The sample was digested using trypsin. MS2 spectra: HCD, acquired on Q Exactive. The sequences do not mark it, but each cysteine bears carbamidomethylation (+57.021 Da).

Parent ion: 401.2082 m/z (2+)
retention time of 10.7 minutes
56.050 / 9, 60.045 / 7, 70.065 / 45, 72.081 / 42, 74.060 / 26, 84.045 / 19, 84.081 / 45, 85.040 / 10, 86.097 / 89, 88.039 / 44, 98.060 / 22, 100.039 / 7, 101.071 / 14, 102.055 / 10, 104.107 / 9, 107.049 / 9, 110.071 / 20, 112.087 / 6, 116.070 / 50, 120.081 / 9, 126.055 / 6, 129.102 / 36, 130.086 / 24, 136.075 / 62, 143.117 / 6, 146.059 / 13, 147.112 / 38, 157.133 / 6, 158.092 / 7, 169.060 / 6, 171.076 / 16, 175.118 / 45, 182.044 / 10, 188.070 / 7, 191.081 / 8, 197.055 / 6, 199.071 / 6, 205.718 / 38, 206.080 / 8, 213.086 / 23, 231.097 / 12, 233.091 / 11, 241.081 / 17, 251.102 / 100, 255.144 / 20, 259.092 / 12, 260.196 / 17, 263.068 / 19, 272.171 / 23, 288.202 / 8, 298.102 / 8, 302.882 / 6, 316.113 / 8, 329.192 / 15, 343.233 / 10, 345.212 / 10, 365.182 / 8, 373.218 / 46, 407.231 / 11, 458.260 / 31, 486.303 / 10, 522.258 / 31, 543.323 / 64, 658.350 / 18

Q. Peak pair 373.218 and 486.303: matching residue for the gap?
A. Peak-to-peak difference 113.085; matches leucine or isoleucine (L/I), residue mass 113.084.

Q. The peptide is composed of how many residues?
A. Number of residues: 7.

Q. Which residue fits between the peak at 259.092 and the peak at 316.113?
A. Measured gap 57.021 versus residue mass 57.021: a match to glycine (G).

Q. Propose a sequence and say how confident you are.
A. EEGLTPR - 98%

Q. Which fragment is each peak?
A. Imm-L/I (86.097) | y5 (543.323) | y3 (373.218) | Imm-P (70.065) | y1 (175.118) | Imm-T (74.060) | y2 (272.171) | y2-17 (255.144) | Imm-E-18 (84.045) | b2-18 (241.081) | b2 (259.092) | a2 (231.097) | y4 (486.303) | a1 (102.055) | b3 (316.113) | b3-18 (298.102) | y1-17 (158.092) | Imm-R-17 (112.087)

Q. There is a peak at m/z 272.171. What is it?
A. m/z 272.171 is y2: the last 2 residues (PR), charge 1+.